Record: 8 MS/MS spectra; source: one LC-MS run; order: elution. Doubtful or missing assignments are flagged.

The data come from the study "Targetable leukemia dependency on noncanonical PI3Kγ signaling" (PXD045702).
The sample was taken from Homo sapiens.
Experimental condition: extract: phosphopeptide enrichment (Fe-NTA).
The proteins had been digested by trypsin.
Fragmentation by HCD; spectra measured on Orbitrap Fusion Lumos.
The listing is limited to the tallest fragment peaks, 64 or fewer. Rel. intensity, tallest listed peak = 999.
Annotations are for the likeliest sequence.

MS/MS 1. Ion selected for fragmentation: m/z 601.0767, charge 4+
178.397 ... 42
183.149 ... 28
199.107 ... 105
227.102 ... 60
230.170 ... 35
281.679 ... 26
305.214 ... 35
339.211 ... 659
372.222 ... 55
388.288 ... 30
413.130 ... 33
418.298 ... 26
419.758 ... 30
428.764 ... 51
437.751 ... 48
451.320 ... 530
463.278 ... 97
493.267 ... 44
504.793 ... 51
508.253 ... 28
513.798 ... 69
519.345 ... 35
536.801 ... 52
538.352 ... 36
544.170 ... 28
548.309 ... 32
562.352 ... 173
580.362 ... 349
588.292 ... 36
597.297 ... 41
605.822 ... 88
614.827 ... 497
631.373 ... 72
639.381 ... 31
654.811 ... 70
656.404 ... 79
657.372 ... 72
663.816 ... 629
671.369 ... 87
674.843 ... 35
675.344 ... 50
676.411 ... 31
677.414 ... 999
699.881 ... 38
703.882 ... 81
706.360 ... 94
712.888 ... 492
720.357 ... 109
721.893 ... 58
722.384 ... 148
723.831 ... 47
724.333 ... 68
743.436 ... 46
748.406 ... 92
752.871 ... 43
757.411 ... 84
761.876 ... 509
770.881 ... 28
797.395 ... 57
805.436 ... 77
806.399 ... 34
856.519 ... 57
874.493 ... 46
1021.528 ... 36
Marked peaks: y1 451.320, y2 580.362, y3 677.414, y3^2 339.211, b1 418.298, b2 519.345, b3 656.404, b4 743.436, b4^2 372.222, b5 856.519, b5^2 428.764, b9^2 663.816, b10^2 720.357, b11^2 770.881, b12^2 806.399, y2-18 562.352, y2-18^2 281.679, b5-18^2 419.758, b6-98^2 463.278, b7-98^2 513.798, b8-18^2 597.297, b9-98^2 614.827, b9-18^2 654.811, b10-98^2 671.369, b11-98^2 721.893, b11-18^2 761.876, b12-98^2 757.411, b12-18^2 797.395, internal-PE-28 199.107, internal-PE 227.102, whole tag 305.214
Proposed peptides:
  (+304.21)-LTHSLS(+79.97)TSDITAIPEK(+304.21) 0.90
  (+304.21)-LTHSLST(+79.97)SDITAIPEK(+304.21) 0.05

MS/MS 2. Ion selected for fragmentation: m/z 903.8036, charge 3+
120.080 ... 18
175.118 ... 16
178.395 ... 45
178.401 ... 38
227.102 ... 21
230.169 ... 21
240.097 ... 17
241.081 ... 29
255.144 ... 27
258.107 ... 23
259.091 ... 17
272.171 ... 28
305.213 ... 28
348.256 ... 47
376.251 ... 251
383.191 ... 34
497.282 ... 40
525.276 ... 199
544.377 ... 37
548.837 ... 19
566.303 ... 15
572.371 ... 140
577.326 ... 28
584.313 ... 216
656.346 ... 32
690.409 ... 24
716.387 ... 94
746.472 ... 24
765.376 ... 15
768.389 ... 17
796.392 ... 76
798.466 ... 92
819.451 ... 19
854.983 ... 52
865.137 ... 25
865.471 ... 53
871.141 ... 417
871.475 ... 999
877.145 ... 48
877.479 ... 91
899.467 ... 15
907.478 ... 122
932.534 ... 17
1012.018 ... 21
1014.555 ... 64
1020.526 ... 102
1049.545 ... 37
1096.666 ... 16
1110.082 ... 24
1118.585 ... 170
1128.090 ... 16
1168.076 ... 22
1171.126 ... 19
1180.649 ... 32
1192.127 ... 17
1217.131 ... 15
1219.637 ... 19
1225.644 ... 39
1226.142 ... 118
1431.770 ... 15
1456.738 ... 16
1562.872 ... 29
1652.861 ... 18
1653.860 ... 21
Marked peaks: y1 175.118, y2 272.171, y4 497.282, y5 584.313, y7 796.392, y9 1049.545, y9^2 525.276, y13^2 765.376, b1 376.251, b3 572.371, b5 798.466, b9 1180.649, y2-17 255.144, y5-18 566.303, y13-98 1431.770, y13-98^2 716.387, y17-98^2 907.478, y19-98^2 1020.526, b13-98 1562.872, b17-98^2 1014.555, a1 348.256, a3 544.377, precursor-98^3 871.141, internal-PE 227.102, internal-PGLD 383.191, whole tag 305.213, precursor-98^3 iso1 871.475
Proposed peptides:
  (+304.21)-APVPEPGLDLSLS(+79.97)PRPDSPQPR 0.75
  (+304.21)-APVPEPGLDLS(+79.97)LSPRPDSPQPR 0.20

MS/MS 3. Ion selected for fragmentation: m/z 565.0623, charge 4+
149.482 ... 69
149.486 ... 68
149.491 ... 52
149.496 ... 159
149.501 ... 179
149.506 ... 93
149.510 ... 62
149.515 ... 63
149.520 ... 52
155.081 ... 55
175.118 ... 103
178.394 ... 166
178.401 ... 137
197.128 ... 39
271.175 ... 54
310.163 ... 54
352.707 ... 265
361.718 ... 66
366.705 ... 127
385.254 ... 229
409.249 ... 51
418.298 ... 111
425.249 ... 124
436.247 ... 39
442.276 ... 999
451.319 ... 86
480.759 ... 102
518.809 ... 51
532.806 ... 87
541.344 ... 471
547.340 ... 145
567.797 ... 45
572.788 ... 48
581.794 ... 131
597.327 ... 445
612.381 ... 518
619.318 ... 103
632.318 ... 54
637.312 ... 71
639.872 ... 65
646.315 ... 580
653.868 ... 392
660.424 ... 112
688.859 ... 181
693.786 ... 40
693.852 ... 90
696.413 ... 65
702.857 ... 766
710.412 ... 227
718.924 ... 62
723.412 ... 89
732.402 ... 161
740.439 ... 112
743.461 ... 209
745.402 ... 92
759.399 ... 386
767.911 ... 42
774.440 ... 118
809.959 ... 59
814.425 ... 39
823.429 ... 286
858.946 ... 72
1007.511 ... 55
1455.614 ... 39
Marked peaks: y1 175.118, y3 385.254, y4 442.276, y5 541.344, y5^2 271.175, y6 612.381, y7 740.439, b1 418.298, b2 547.340, b3 660.424, b7^2 581.794, b8^2 646.315, b9^2 702.857, b10^2 759.399, b11^2 823.429, b12^2 858.946, y4-17 425.249, y7-17 723.412, b4-98 743.461, b6-18 1007.511, b7-98^2 532.806, b7-18^2 572.788, b8-98^2 597.327, b8-18^2 637.312, b9-98^2 653.868, b9-18^2 693.852, b10-98^2 710.412, b11-98^2 774.440, b11-18^2 814.425, b12-98^2 809.959, internal-GP 155.081
Proposed peptides:
  (+304.21)-IEIT(+79.97)PSHELIQAVGPLR 0.95

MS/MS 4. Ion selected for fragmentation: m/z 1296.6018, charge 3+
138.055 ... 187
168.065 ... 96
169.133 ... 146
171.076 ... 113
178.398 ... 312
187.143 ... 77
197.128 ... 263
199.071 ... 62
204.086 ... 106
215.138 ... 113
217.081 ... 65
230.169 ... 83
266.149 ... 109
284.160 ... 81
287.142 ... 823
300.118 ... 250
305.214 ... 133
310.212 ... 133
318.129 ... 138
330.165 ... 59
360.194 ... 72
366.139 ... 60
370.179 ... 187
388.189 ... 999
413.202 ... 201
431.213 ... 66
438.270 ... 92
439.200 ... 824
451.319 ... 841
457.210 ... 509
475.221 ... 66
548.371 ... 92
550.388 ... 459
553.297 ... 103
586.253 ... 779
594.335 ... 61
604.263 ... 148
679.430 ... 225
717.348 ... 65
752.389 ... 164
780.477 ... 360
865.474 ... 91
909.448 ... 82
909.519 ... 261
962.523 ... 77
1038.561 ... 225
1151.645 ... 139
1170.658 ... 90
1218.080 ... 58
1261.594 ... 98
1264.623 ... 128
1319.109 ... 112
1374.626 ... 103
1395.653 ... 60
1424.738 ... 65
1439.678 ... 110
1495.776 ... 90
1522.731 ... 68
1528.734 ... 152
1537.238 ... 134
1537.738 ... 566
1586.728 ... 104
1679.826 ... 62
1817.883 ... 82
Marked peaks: y1 451.319, y2 550.388, y3 679.430, y4 780.477, y5 909.519, y6 1038.561, y7 1151.645, y10 1424.738, y11 1495.776, b2 287.142, b3 388.189, b4 475.221, b5 604.263, b6 717.348, y13-98 1679.826, y26-98^2 1537.238, b3-18 370.179, b4-18 457.210, b5-18 586.253, a3 360.194, internal-PV-28 169.133, internal-IT-28 187.143, internal-PV 197.128, internal-SE-18 199.071, internal-IT 215.138, internal-SE 217.081, internal-TSE-18 300.118, internal-LPV 310.212, internal-TSE 318.129, internal-SEL 330.165, internal-ITSE 431.213, internal-PVLQ 438.270, internal-PVLQD 553.297, whole tag 305.214
Proposed peptides:
  (+42.01)-MITSELPVLQDSTNETTAHS(+79.97)DAGSELEETEVK(+304.21) 0.45
  (+42.01)-MITSELPVLQDS(+79.97)TNETTAHSDAGSELEETEVK(+304.21) 0.20
  (+42.01)-MITSELPVLQDSTNETT(+79.97)AHSDAGSELEETEVK(+304.21) 0.10
  (+42.01)-MITSELPVLQDSTNET(+79.97)TAHSDAGSELEETEVK(+304.21) 0.05
  other 0.20

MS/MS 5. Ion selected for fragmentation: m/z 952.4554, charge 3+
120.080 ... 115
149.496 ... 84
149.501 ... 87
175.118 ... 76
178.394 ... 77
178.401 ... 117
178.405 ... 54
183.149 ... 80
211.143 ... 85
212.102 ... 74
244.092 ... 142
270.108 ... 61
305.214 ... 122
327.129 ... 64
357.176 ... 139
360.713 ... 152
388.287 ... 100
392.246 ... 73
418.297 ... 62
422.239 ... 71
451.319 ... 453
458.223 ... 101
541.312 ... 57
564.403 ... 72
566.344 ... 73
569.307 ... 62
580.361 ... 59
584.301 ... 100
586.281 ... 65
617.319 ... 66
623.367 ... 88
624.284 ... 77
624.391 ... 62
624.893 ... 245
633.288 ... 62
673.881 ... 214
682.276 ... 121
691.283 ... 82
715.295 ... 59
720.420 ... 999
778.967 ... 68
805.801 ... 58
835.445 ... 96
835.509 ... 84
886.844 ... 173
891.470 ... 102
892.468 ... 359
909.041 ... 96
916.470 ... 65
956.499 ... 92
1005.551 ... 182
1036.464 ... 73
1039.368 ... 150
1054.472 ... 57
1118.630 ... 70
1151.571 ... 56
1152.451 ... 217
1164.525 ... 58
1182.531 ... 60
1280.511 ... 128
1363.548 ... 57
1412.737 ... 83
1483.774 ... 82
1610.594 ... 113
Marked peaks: y1 451.319, y2 566.344, y3 623.367, y4 720.420, y4^2 360.713, y5 835.445, y6 892.468, y7 1005.551, y8 1118.630, b1 392.246, b6 1039.368, b7 1152.451, b8 1280.511, b4-98 715.295, b7-98 1054.472, b8-98 1182.531, b9-18 1363.548, internal-QD 244.092, internal-GDP 270.108, internal-GDPG 327.129, internal-LQD 357.176, internal-TLQD 458.223, whole tag 305.214
Proposed peptides:
  (+304.21)-SSS(+79.97)S(+79.97)PELQTLQDILGDPGDK(+304.21) 0.45
  (+304.21)-SS(+79.97)SS(+79.97)PELQTLQDILGDPGDK(+304.21) 0.40
  (+304.21)-SS(+79.97)S(+79.97)SPELQTLQDILGDPGDK(+304.21) 0.10

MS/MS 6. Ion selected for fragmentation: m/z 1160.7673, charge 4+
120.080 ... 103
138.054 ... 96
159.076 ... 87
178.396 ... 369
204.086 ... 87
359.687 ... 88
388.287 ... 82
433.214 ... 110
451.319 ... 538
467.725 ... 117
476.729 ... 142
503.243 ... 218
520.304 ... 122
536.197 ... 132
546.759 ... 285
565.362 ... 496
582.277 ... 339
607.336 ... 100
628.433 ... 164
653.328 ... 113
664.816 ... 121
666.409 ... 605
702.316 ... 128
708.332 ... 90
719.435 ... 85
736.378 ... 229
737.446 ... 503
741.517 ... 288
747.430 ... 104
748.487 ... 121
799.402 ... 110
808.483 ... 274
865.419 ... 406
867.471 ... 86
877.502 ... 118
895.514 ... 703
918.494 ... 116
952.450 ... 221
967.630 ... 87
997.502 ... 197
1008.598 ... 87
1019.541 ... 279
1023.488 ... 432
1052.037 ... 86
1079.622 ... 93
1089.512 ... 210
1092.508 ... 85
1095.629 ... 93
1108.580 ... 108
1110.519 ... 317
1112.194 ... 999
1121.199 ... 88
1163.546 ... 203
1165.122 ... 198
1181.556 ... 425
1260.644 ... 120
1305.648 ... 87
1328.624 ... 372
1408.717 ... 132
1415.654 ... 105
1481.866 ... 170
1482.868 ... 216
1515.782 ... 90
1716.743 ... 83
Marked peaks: y1 451.319, y2 565.362, y3 666.409, y4 737.446, y5 808.483, y6 895.514, y7 1008.598, y8 1095.629, b2 520.304, b3 607.336, b4 736.378, b5 865.419, b6 952.450, b7 1023.488, b8 1110.519, b9 1181.556, b10 1328.624, b11 1415.654, b14 1716.743, y4-18 719.435, y6-18 877.502, b8-18 1092.508, b9-18 1163.546, internal-SA 159.076, imm F 120.080
Proposed peptides:
  (+304.21)-SQSEESASAFSADDLMS(+79.97)IDLAEQMANDSDDSISAATNK(+304.21) 0.55
  (+304.21)-SQSEESASAFSADDLMSIDLAEQMANDS(+79.97)DDSISAATNK(+304.21) 0.40

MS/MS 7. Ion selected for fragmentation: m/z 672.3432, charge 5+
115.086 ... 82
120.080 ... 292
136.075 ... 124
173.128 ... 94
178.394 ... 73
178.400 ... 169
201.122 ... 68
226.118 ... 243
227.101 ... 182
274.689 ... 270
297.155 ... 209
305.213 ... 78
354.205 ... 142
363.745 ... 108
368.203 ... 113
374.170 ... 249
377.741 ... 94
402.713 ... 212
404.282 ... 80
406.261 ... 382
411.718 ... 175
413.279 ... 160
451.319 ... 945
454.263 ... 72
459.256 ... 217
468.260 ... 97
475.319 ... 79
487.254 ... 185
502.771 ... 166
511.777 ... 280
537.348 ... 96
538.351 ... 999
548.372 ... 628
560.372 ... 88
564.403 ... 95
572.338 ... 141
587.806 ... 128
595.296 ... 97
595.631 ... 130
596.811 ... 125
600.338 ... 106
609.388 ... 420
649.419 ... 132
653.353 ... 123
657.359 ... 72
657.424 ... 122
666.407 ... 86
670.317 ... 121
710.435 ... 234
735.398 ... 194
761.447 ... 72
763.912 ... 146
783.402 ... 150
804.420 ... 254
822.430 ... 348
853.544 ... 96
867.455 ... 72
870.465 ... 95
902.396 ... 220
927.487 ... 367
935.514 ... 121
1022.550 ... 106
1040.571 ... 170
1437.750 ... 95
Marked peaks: y1 451.319, y2 538.351, y3 609.388, y4 710.435, y5 870.465, y6 927.487, y7 1040.571, y11^2 763.912, b1 406.261, b3 670.317, b3-98 572.338, b4-98 735.398, b5-98 822.430, b5-18 902.396, b6-98 935.514, b7-98 1022.550, b11-98 1437.750, a2 475.319, internal-SI-28 173.128, internal-SI 201.122, internal-PQ 226.118, internal-PE 227.101, internal-PQA 297.155, internal-PEF 374.170, internal-PEFI 487.254, internal-PEFIL 600.338, internal-PEFILG 657.359, imm F 120.080, imm Y 136.075, whole tag 305.213
Proposed peptides:
  (+304.21)-TPS(+79.97)YSISSTLNPQAPEFILGC(+57.02)TASK(+304.21) 0.95

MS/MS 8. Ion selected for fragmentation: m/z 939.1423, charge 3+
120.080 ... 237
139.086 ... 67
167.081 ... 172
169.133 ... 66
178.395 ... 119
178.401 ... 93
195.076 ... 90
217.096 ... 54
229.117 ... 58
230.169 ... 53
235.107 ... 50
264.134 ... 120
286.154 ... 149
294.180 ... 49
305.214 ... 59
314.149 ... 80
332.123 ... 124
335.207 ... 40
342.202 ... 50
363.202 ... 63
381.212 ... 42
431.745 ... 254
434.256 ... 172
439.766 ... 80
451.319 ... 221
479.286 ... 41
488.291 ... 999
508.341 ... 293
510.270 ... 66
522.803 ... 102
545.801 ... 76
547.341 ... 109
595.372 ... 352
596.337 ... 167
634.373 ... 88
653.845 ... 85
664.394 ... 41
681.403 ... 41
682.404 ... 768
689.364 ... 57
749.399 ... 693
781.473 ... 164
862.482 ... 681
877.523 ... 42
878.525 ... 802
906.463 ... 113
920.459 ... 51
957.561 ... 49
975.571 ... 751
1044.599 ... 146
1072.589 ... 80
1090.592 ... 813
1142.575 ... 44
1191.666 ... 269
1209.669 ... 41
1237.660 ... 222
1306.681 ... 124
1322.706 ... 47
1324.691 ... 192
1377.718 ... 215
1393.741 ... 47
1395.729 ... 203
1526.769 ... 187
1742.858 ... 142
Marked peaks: y1 451.319, y2 508.341, y3 595.372, y4 682.404, y5 781.473, y6 878.525, y6^2 439.766, y7^2 488.291, y8 1142.575, b1 434.256, b2 547.341, b3 634.373, b4 749.399, b5 862.482, b6 975.571, b7 1090.592, b8 1237.660, b9 1324.691, b10 1395.729, b11 1526.769, y4-18 664.394, y7-18^2 479.286, y8-98 1044.599, y8-98^2 522.803, y9-98 1191.666, y9-98^2 596.337, y10-98 1322.706, y11-98 1393.741, b6-18 957.561, b7-18 1072.589, b9-18 1306.681, b10-18 1377.718, b13-98 1742.858, a8 1209.669, internal-FS-18 217.096, internal-DL 229.117, internal-FS 235.107, internal-PPV 294.180, internal-DLL 342.202, internal-PPVS 381.212, imm F 120.080, whole tag 305.214
Proposed peptides:
  (+304.21)-ELSDLLDFSAMFS(+79.97)PPVSSGK(+304.21) 0.99